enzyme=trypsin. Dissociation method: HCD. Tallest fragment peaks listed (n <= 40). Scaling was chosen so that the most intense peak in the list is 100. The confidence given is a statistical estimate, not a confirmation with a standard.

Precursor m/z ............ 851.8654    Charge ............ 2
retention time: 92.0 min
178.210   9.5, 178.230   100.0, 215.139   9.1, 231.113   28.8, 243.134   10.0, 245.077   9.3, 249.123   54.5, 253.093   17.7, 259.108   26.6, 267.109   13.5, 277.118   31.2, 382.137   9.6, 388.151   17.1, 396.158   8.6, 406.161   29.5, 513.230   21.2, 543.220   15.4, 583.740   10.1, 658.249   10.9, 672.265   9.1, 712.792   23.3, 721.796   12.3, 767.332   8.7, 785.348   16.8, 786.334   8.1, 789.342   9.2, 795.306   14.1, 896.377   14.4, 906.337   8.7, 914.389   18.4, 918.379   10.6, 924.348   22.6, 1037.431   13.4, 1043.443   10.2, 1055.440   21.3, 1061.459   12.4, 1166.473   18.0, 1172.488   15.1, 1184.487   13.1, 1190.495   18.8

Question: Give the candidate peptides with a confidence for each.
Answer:
  EFEIEHEFEHDEL (prob. 99%)

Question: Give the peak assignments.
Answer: 243.134 -> y2-H2O | 245.077 -> internal DE | 249.123 -> a2 | 253.093 -> internal HD | 259.108 -> b2-H2O | 267.109 -> internal EH | 277.118 -> b2 | 382.137 -> internal EHD | 388.151 -> b3-H2O | 406.161 -> b3 | 513.230 -> y4 | 543.220 -> internal EHEF | 583.740 -> y9-H2O^2+ | 712.792 -> b11-H2O^2+ | 721.796 -> b11^2+ | 767.332 -> b6-H2O | 785.348 -> b6 | 789.342 -> y6 | 896.377 -> b7-H2O | 914.389 -> b7 | 918.379 -> y7 | 1037.431 -> y8-H2O | 1043.443 -> b8-H2O | 1055.440 -> y8 | 1061.459 -> b8 | 1166.473 -> y9-H2O | 1172.488 -> b9-H2O | 1184.487 -> y9 | 1190.495 -> b9

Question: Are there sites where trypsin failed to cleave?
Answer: No missed cleavages.

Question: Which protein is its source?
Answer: Beta-glucosidase 20 (BGLU20, Q84WV2), residues 523 to 535 (not unique: other genes encoding it, 3).